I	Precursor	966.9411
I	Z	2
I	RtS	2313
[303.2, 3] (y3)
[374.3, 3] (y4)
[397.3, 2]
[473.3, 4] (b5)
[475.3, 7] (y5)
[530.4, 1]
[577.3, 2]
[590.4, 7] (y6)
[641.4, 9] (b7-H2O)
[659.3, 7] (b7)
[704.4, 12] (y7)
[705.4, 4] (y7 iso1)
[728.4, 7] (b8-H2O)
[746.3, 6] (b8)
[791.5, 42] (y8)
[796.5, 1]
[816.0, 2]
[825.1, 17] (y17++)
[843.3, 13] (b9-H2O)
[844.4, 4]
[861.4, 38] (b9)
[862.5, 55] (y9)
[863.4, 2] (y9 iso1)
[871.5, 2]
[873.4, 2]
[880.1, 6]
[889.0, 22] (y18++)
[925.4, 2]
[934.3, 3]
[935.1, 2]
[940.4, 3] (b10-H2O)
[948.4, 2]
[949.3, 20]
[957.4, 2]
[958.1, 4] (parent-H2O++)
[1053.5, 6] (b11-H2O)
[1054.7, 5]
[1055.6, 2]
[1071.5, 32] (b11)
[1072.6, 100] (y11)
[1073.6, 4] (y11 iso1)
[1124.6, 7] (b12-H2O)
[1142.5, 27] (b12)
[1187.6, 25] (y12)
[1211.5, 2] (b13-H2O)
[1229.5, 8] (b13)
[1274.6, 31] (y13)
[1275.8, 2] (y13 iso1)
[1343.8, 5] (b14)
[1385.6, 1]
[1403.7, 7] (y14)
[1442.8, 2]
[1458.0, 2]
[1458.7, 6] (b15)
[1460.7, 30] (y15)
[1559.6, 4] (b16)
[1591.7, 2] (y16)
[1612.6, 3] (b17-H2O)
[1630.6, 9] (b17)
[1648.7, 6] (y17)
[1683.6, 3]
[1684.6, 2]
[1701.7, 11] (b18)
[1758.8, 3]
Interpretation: GVQGMGESDPIASNDTAAGR
Estimated confidence: very high
Modifications: none; Elemental formula: C76H125N25O32S; Calculated mass: 1931.8643 Da

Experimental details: Sampled organism(s): Bacteroides thetaiotaomicron. Experimental condition: strain: 3731. The proteins had been digested by trypsin. Fragmentation by CID; spectra measured on LTQ Orbitrap Classic. Low-resolution MS/MS; allow 0.5 m/z on fragment masses.